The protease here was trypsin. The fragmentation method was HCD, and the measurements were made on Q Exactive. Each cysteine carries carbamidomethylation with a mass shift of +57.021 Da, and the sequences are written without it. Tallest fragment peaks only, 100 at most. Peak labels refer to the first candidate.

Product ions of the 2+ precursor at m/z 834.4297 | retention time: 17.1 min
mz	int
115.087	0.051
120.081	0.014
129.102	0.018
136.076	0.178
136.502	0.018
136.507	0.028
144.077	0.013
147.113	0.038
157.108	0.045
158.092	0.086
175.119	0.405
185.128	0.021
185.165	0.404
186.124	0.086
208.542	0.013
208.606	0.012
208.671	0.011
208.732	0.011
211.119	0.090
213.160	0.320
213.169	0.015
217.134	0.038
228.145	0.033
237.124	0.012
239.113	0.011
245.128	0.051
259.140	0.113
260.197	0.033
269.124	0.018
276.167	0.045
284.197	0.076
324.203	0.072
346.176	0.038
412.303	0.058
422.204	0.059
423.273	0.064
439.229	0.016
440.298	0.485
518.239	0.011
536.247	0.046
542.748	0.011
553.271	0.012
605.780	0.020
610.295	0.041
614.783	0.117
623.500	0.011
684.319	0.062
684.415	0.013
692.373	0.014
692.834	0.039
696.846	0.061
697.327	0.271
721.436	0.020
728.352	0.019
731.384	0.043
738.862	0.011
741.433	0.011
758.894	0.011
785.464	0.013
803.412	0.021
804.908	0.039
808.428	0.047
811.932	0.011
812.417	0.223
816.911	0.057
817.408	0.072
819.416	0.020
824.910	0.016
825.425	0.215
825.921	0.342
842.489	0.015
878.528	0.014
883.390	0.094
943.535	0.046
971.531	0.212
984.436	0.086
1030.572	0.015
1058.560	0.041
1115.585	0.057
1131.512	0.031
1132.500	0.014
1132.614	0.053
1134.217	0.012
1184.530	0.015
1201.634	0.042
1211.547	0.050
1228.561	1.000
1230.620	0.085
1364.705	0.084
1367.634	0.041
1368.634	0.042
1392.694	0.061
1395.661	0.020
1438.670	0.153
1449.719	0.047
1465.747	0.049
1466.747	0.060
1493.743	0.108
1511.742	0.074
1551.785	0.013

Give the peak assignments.
- y1+, 175.119
- y2+, 276.167
- y3+, 439.229
- y4+, 553.271
- y5+, 610.295
- y6+, 697.327
- y8+, 883.390
- y9+, 984.436
- y10+, 1131.512
- y11+, 1228.561
- y11++, 614.783
- y12++, 692.834
- y13++, 728.352
- b2+, 213.160
- b3+, 284.197
- b4+, 440.298
- b6+, 684.415
- b7+, 785.464
- b8+, 842.489
- b9+, 971.531
- b10+, 1058.560
- b11+, 1115.585
- b13+, 1392.694
- b13++, 696.846
- b14+, 1493.743
- y1-H2O+, 157.108
- y1-NH3+, 158.092
- y2-NH3+, 259.140
- y3-NH3+, 422.204
- y4-NH3+, 536.247
- y11-H2O++, 605.780
- y12-NH3+, 1367.634
- y12-NH3++, 684.319
- y13-NH3+, 1438.670
- b4-NH3+, 423.273
- b14-NH3++, 738.862
- a2+, 185.165
- a4+, 412.303
- a9+, 943.535
- a10+, 1030.572
- a14+, 1465.747
- parent-H2O++, 825.425
- parent-NH3++, 825.921
- internal IA, 185.128
- internal PF-CO, 217.134
- internal AR, 228.145
- internal PF, 245.128
- internal PFT, 346.176
- imm F, 120.081
- imm Y, 136.076
- y12-NH3+ iso1, 1368.634
- a14+ iso1, 1466.747

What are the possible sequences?
VIARPFTGESGNYTR, probability 99%

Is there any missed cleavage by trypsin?
Count: 0.